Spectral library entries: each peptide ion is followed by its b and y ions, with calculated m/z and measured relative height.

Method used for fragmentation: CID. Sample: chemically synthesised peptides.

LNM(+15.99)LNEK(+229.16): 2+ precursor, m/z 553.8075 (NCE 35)
228.134 11 b2
366.726 1 y4 2+
375.170 34 b3
376.276 100 y1
440.244 61 y5 2+
488.254 28 b4
497.265 22 y6 2+
505.318 46 y2
602.297 16 b5
619.361 89 y3
731.339 16 b6
732.445 53 y4
879.481 11 y5

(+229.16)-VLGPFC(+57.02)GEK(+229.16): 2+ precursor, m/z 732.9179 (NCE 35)
329.239 55 b1
376.276 24 y1
442.323 47 b2
483.749 6 y6 2+
499.344 35 b3
505.318 4 y2
512.260 2 y7 2+
562.340 19 y3
568.802 5 y8 2+
596.397 1 b4
722.370 17 y4
743.465 6 b5
869.439 7 y5
903.496 7 b6
960.517 3 b7
966.492 55 y6
1023.513 100 y7
1089.560 24 b8
1136.597 84 y8

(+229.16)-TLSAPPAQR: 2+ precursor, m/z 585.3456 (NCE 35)
175.119 13 y1
284.664 2 y5 2+
303.178 12 y2
331.218 35 b1
374.215 2 y3
444.302 34 b2
471.267 7 y4
531.334 58 b3
568.320 100 y5
602.371 95 b4
639.357 29 y6
699.424 12 b5
726.389 62 y7
796.477 1 b6
839.473 55 y8
867.514 22 b7
995.572 29 b8

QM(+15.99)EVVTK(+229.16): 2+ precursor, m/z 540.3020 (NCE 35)
276.101 2 b2
376.276 32 y1
402.755 2 y5 2+
405.144 3 b3
476.273 7 y6 2+
477.323 100 y2
504.212 13 b4
576.392 55 y3
603.281 7 b5
675.460 7 y4
704.328 6 b6
804.503 7 y5